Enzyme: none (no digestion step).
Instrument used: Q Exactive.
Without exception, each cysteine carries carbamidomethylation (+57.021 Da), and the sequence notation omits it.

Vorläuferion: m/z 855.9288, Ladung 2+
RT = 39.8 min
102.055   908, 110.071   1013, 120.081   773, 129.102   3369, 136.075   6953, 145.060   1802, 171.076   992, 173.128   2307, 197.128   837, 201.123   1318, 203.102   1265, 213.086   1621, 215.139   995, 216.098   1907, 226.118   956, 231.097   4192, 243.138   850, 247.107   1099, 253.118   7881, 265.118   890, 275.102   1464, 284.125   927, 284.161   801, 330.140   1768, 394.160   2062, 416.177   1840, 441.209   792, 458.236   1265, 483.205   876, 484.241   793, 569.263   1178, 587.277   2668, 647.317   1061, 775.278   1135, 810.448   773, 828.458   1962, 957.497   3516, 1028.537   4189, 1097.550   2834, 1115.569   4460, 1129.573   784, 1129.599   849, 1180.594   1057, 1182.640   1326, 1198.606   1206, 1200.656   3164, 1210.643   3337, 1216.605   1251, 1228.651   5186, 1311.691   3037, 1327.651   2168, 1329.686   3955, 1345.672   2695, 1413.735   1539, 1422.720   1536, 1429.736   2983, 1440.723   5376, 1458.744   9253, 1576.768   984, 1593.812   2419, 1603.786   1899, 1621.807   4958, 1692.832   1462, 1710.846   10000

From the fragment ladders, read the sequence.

A neutral mass of 1709.843 Da follows from the precursor at m/z 855.9288 with charge 2+.

b ladder as read from the N-terminus, with a proton (1.007) as the base:
b2 145.060: +144.053 = maybe G + S; order not shown
b3 216.098: +71.038 = A
b4 330.140: +114.042 = N
b5 458.236: +128.096 = K
b6 587.277: +129.041 = E
b8 828.458: +241.181 = maybe K + L/I; order not shown
b9 957.497: +129.039 = E
b10 1028.537: +71.040 = A
b11 1115.569: +87.032 = S
b12 1228.651: +113.082 = L/I
b13 1329.686: +101.035 = T
b14 1458.744: +129.058 = E
b15 1621.807: +163.063 = Y
How far from the last b ion to MH+ minus water? 71.03 = A

Partial sequence: [144.053 Da]ANKE[241.181 Da]EASLTEYA. Each L may be isoleucine.

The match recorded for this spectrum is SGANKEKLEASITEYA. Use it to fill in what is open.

- SG: calculated 144.053, observed 144.053
- KL: calculated 241.179, observed 241.181
The whole peptide comes to 1709.847 Da, against 1709.843 measured.

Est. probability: 0.99
Labelled peaks: 253.118 [y2], 483.205 [y4], 145.060 [b2], 216.098 [b3], 330.140 [b4], 458.236 [b5], 587.277 [b6], 828.458 [b8], 957.497 [b9], 1028.537 [b10], 1115.569 [b11], 1228.651 [b12], 1329.686 [b13], 1458.744 [b14], 1621.807 [b15], 441.209 [b5-NH3], 569.263 [b6-H2O], 810.448 [b8-H2O], 1097.550 [b11-H2O], 1210.643 [b12-H2O], 1311.691 [b13-H2O], 1440.723 [b14-H2O], 1603.786 [b15-H2O], 1200.656 [a12], 1593.812 [a15], 1710.846 [p], 173.128 [SI-CO internal], 197.128 [IT-H2O internal], 201.123 [SI internal], 203.102 [TE-CO internal], 213.086 [TE-H2O internal], 215.139 [IT internal], 231.097 [TE internal], 394.160 [TEY internal], 102.055 [imm E], 136.075 [imm Y]